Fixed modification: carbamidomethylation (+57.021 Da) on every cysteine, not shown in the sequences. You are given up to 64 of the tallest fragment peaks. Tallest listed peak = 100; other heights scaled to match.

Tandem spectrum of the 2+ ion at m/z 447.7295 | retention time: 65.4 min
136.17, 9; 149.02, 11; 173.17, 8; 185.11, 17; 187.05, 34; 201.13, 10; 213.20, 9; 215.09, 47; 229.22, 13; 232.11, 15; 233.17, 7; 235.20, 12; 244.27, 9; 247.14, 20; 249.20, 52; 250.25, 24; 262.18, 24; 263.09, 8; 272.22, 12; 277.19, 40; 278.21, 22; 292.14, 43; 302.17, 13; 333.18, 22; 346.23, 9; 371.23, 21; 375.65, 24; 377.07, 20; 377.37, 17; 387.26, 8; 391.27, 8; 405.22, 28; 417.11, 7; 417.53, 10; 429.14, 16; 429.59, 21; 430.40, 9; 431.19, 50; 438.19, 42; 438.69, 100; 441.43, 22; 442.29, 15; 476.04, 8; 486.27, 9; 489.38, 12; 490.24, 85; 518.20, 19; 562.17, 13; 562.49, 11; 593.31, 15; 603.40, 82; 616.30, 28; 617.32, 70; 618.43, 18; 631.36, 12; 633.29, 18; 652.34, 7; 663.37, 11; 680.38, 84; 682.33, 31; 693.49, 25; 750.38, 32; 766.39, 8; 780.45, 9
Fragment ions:
mz,ion
262.18,y2 +DK
377.07,y3 +D
490.24,y4 +L
603.40,y5 +L
302.17,y5(2+)
750.38,y6 +F
292.14,b3 +SGF
405.22,b4 +L
633.29,b6 +LD
387.26,b4-H2O
438.69,precursor-H2O(2+)
ID: SGFLLDDK (very high, 99%)
Mods: none | Elemental formula: C40H63N9O14 | Error: -5.6 ppm | Matched intensity: 30% | Taxon: Prymnesium parvum

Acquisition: The biological material was derived from Prymnesium parvum. Sample conditions: strain: 12B1; material: lyophilized cell pellet; extract: tryptic peptides (urea/SDS lysate). Peptides were produced with trypsin as the protease. Spectra were acquired by CID fragmentation; the instrument was Orbitrap Fusion. Fragment tolerance: 0.5 m/z.